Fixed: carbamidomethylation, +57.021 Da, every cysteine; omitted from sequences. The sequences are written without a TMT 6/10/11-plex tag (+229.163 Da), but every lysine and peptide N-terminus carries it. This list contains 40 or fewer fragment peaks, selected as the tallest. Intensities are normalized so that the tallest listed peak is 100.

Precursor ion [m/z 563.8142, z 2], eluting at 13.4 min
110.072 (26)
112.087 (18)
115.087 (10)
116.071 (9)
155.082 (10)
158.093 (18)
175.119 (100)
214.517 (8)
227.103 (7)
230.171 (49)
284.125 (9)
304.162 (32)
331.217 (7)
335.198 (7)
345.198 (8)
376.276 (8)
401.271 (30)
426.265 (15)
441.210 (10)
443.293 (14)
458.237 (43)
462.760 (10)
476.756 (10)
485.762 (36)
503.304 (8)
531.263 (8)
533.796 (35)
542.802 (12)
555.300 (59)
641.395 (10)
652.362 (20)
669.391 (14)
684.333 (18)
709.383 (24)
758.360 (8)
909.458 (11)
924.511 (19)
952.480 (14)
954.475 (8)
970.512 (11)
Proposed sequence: GRPEGPER
Est. probability: 90%
Elemental formula: C44[13C]4H80N15[15N]O15
Precursor mass error: +4.0 ppm
Cleavages seen: 4 of 7
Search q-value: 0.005
Protein: Obscurin (Obscn, A2AAJ9)
Location: 8354-8361
Order not shown by the fragments: G1-R2, P3-E4, G5-P6
Fragment ions:
- 112.087: imm(R-NH3)
- 155.082: int GP
- 158.093: y1-NH3
- 175.119: y1
- 227.103: int PE
- 230.171: tag ion
- 284.125: int PEG
- 304.162: y2
- 335.198: b4²⁺
- 426.265: b2-NH3
- 441.210: y4-NH3
- 443.293: b2
- 458.237: y4
- 476.756: b7²⁺
- 555.300: precursor-NH3²⁺
- 641.395: a4
- 652.362: b4-NH3
- 669.391: b4
- 684.333: y6
- 709.383: b5-NH3

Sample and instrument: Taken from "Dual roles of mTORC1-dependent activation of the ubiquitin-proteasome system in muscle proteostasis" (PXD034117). The sample under study is from Mus musculus. Cleaved with trypsin. Instrument of acquisition: Q Exactive HF.